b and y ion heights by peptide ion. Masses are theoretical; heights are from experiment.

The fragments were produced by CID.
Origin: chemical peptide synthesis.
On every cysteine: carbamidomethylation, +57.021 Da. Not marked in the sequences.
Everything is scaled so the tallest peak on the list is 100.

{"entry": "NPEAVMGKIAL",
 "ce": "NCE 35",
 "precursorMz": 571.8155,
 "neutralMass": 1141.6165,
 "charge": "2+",
 "mz": [203.139, 212.103, 251.173, 316.223, 316.694, 341.146, 366.228, 412.183, 414.208, 444.318, 466.268, 470.750, 501.340, 506.268, 511.251, 514.794, 632.380, 642.292, 699.313, 731.448, 802.486, 827.408, 931.528, 940.492, 1011.529, 1028.581],
 "y": [4, 1, 1, 1, 1, 2, 1, 4, 1, 2, 1, 9, 10, 100, 8, 11, 7, 5, 2, 5, 3, 5, 1, 14, 18, 1],
 "annotation": ["y2", "b2", "y5²⁺", "y3", "y6²⁺", "b3", "y7²⁺", "b4", "b8²⁺", "y4", "y9²⁺", "b9²⁺", "y5", "b10²⁺", "b5", "y10²⁺", "y6", "b6", "b7", "y7", "y8", "b8", "y9", "b9", "b10", "y10"]}

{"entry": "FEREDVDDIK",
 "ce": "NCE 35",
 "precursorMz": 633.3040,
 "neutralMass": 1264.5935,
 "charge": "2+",
 "mz": [260.197, 277.118, 295.163, 339.148, 352.677, 375.224, 388.682, 417.198, 433.219, 446.196, 490.251, 495.249, 559.770, 562.262, 589.319, 677.289, 704.346, 776.357, 833.389, 891.384, 989.490, 1006.411, 1119.495],
 "y": [40, 1, 1, 1, 1, 11, 1, 1, 2, 1, 2, 9, 1, 2, 16, 23, 2, 4, 2, 26, 2, 100, 27],
 "annotation": ["y2", "b2", "y5²⁺", "b5²⁺", "y6²⁺", "y3", "b6²⁺", "y7²⁺", "b3", "b7²⁺", "y4", "y8²⁺", "y9²⁺", "b4", "y5", "b5", "y6", "b6", "y7", "b7", "y8", "b8", "b9"]}

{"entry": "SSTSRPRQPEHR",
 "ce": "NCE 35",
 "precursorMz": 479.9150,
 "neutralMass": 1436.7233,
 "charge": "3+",
 "mz": [175.071, 175.119, 260.130, 269.640, 276.119, 312.178, 333.670, 363.151, 386.707, 411.720, 441.220, 450.736, 460.246, 499.262, 519.252, 538.273, 538.297, 563.784, 581.813, 616.305, 632.313, 632.337, 666.332, 675.853, 772.406, 1075.587, 1126.560],
 "y": [23, 23, 1, 2, 3, 44, 1, 1, 16, 2, 4, 11, 54, 5, 7, 13, 13, 89, 6, 1, 100, 100, 5, 1, 2, 1, 1],
 "annotation": ["b2", "y1", "b5²⁺", "y4²⁺", "b3", "y2", "y5²⁺", "b4", "b7²⁺", "y6²⁺", "y3", "b8²⁺", "y7²⁺", "b9²⁺", "b5", "y4", "y8²⁺", "b10²⁺", "y9²⁺", "b6", "b11²⁺", "y10²⁺", "y5", "y11²⁺", "b7", "y8", "b10"]}

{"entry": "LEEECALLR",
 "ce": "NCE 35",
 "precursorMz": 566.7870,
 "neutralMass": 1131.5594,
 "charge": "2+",
 "mz": [175.119, 243.134, 288.203, 372.177, 381.202, 401.287, 445.724, 472.324, 501.219, 510.245, 632.355, 661.250, 732.287, 761.397, 845.371, 890.440, 958.455, 1019.483],
 "y": [22, 31, 21, 15, 11, 22, 12, 23, 36, 13, 29, 12, 6, 30, 15, 100, 36, 4],
 "annotation": ["y1", "b2", "y2", "b3", "y6²⁺", "y3", "y7²⁺", "y4", "b4", "y8²⁺", "y5", "b5", "b6", "y6", "b7", "y7", "b8", "y8"]}

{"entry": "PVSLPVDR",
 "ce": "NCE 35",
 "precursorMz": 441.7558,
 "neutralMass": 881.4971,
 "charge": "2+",
 "mz": [175.119, 197.128, 243.637, 284.160, 290.146, 300.179, 389.214, 393.229, 397.245, 486.267, 494.297, 593.366, 599.351, 686.383, 708.393, 785.452],
 "y": [2, 22, 1, 6, 1, 1, 1, 1, 11, 39, 1, 1, 7, 100, 2, 5],
 "annotation": ["y1", "b2", "y4²⁺", "b3", "y2", "y5²⁺", "y3", "y7²⁺", "b4", "y4", "b5", "b6", "y5", "y6", "b7", "y7"]}

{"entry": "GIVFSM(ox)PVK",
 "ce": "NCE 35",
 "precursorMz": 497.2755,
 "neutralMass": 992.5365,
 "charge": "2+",
 "mz": [147.113, 171.113, 246.181, 270.181, 289.154, 343.234, 412.223, 417.250, 468.765, 490.269, 504.282, 577.301, 651.317, 724.370, 748.370, 823.438, 847.438, 936.522],
 "y": [5, 15, 1, 29, 1, 14, 95, 12, 22, 10, 2, 34, 12, 100, 1, 62, 40, 1],
 "annotation": ["y1", "b2", "y2", "b3", "y5²⁺", "y3", "y7²⁺", "b4", "y8²⁺", "y4", "b5", "y5", "b6", "y6", "b7", "y7", "b8", "y8"]}

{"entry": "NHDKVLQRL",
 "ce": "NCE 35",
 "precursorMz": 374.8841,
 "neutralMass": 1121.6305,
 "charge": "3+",
 "mz": [132.102, 184.072, 208.634, 248.119, 252.109, 265.176, 297.653, 314.711, 354.195, 367.136, 378.758, 416.262, 418.225, 436.272, 495.231, 496.275, 504.801, 529.346, 594.299, 628.414, 707.383, 756.509, 871.536],
 "y": [3, 1, 1, 2, 42, 27, 25, 27, 27, 10, 8, 100, 4, 99, 29, 22, 49, 98, 4, 17, 1, 1, 1],
 "annotation": ["y1", "b3²⁺", "y3²⁺", "b4²⁺", "b2", "y4²⁺", "b5²⁺", "y5²⁺", "b6²⁺", "b3", "y6²⁺", "y3", "b7²⁺", "y7²⁺", "b4", "b8²⁺", "y8²⁺", "y4", "b5", "y5", "b6", "y6", "y7"]}

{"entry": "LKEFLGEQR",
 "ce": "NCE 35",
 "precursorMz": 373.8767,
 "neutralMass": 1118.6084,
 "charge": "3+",
 "mz": [152.092, 175.119, 186.118, 216.614, 242.186, 245.124, 259.652, 303.178, 316.194, 344.705, 371.229, 409.226, 432.220, 439.722, 473.256, 489.242, 503.769, 518.297, 602.326, 631.381, 688.403, 749.394, 817.445, 878.437],
 "y": [1, 2, 1, 1, 5, 23, 1, 29, 41, 4, 1, 5, 17, 5, 2, 100, 36, 10, 2, 13, 2, 1, 1, 1],
 "annotation": ["y2²⁺", "y1", "b3²⁺", "y3²⁺", "b2", "y4²⁺", "b4²⁺", "y2", "b5²⁺", "b6²⁺", "b3", "b7²⁺", "y3", "y7²⁺", "b8²⁺", "y4", "y8²⁺", "b4", "y5", "b5", "b6", "y6", "b7", "y7"]}

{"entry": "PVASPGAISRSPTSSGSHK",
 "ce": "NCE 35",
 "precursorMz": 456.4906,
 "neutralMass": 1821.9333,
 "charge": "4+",
 "mz": [143.413, 147.113, 172.424, 186.106, 197.128, 201.435, 214.616, 235.117, 258.132, 268.166, 284.172, 296.479, 301.648, 352.172, 355.198, 371.204, 377.523, 400.698, 428.225, 438.897, 444.215, 452.250, 457.904, 468.767, 490.255, 509.272, 512.283, 515.257, 519.266, 522.265, 542.945, 559.617, 560.809, 565.781, 575.967, 580.309, 602.289, 611.333, 622.323, 654.849, 657.842, 686.352, 693.393, 698.365, 703.337, 734.879, 770.392, 778.395, 780.425, 800.390, 838.921, 887.422, 936.526, 1023.558],
 "y": [1, 1, 1, 1, 6, 1, 1, 1, 5, 2, 1, 1, 7, 1, 6, 2, 3, 3, 11, 19, 2, 1, 1, 1, 56, 20, 6, 9, 14, 8, 21, 10, 2, 100, 5, 37, 23, 10, 44, 2, 9, 9, 1, 1, 2, 7, 1, 2, 1, 1, 1, 1, 1, 1],
 "annotation": ["y4³⁺", "y1", "y5³⁺", "y3²⁺", "b2", "y6³⁺", "y4²⁺", "y7³⁺", "y5²⁺", "b3", "y2", "y9³⁺", "y6²⁺", "y7²⁺", "b4", "y3", "y11³⁺", "y8²⁺", "y4", "y13³⁺", "y9²⁺", "b5", "y14³⁺", "b10²⁺", "y15³⁺", "b6", "b11²⁺", "y5", "y16³⁺", "y10²⁺", "y17³⁺", "b18³⁺", "b12²⁺", "y11²⁺", "y18³⁺", "b7", "y6", "b13²⁺", "y12²⁺", "b14²⁺", "y13²⁺", "y14²⁺", "b8", "b15²⁺", "y7", "y15²⁺", "b17²⁺", "y16²⁺", "b9", "y8", "b18²⁺", "y9", "b10", "b11"]}

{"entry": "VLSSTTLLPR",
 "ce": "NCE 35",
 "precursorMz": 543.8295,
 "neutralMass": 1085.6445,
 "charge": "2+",
 "mz": [175.119, 213.160, 272.172, 300.192, 300.197, 350.721, 385.256, 387.224, 394.237, 437.753, 488.271, 494.295, 498.340, 589.319, 599.388, 700.435, 702.403, 787.467, 815.487, 874.499, 912.540, 987.583],
 "y": [3, 24, 45, 8, 8, 1, 37, 2, 1, 5, 6, 4, 17, 5, 23, 13, 15, 15, 21, 100, 1, 1],
 "annotation": ["y1", "b2", "y2", "b3", "y5²⁺", "y6²⁺", "y3", "b4", "y7²⁺", "y8²⁺", "b5", "y9²⁺", "y4", "b6", "y5", "y6", "b7", "y7", "b8", "y8", "b9", "y9"]}

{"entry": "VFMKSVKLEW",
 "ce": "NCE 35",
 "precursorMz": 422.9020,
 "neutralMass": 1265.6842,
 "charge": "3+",
 "mz": [205.097, 247.144, 253.643, 288.163, 297.159, 334.140, 337.697, 346.694, 378.185, 381.213, 410.741, 445.261, 447.224, 467.283, 506.280, 510.781, 531.804, 575.319, 584.315, 593.312, 674.387, 692.380, 761.419, 820.475, 889.514, 933.559],
 "y": [9, 15, 1, 1, 1, 1, 1, 1, 2, 1, 3, 3, 1, 2, 1, 100, 17, 10, 53, 1, 1, 1, 4, 1, 1, 1],
 "annotation": ["y1", "b2", "b4²⁺", "y4²⁺", "b5²⁺", "y2", "y5²⁺", "b6²⁺", "b3", "y6²⁺", "b7²⁺", "y7²⁺", "y3", "b8²⁺", "b4", "y8²⁺", "b9²⁺", "y4", "y9²⁺", "b5", "y5", "b6", "y6", "b7", "y7", "b8"]}

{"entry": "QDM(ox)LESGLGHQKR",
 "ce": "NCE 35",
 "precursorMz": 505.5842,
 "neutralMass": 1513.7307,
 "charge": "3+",
 "mz": [152.111, 175.119, 216.140, 244.093, 284.669, 303.214, 313.180, 369.722, 391.128, 398.233, 431.272, 441.749, 506.270, 542.740, 562.812, 568.331, 606.769, 625.353, 633.255, 636.330, 670.817, 693.843, 738.437, 777.308, 795.458, 882.490, 947.414, 1212.531],
 "y": [1, 14, 6, 5, 7, 6, 17, 9, 5, 37, 12, 100, 8, 2, 84, 10, 4, 15, 8, 27, 8, 18, 4, 1, 2, 2, 1, 1],
 "annotation": ["y2²⁺", "y1", "y3²⁺", "b2", "y4²⁺", "y2", "y5²⁺", "y6²⁺", "b3", "y7²⁺", "y3", "y8²⁺", "y9²⁺", "b10²⁺", "y10²⁺", "y4", "b11²⁺", "y5", "b5", "y11²⁺", "b12²⁺", "y12²⁺", "y6", "b7", "y7", "y8", "b9", "b11"]}

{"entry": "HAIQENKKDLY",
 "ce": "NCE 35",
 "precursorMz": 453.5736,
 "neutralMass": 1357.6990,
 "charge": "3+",
 "mz": [182.081, 209.103, 225.627, 290.148, 295.165, 322.187, 333.695, 347.169, 390.716, 410.192, 411.217, 450.246, 475.264, 519.267, 532.778, 538.287, 575.809, 579.289, 589.320, 611.327, 666.382, 693.331, 780.425, 821.426, 909.468, 949.521, 1037.526],
 "y": [35, 30, 7, 1, 11, 12, 3, 1, 67, 3, 1, 1, 10, 4, 30, 11, 54, 31, 100, 46, 7, 5, 5, 5, 3, 1, 1],
 "annotation": ["y1", "b2", "b4²⁺", "b5²⁺", "y2", "b3", "y5²⁺", "b6²⁺", "y6²⁺", "y3", "b7²⁺", "b4", "b8²⁺", "y8²⁺", "b9²⁺", "y4", "y9²⁺", "b5", "b10²⁺", "y10²⁺", "y5", "b6", "y6", "b7", "y7", "b8", "y8"]}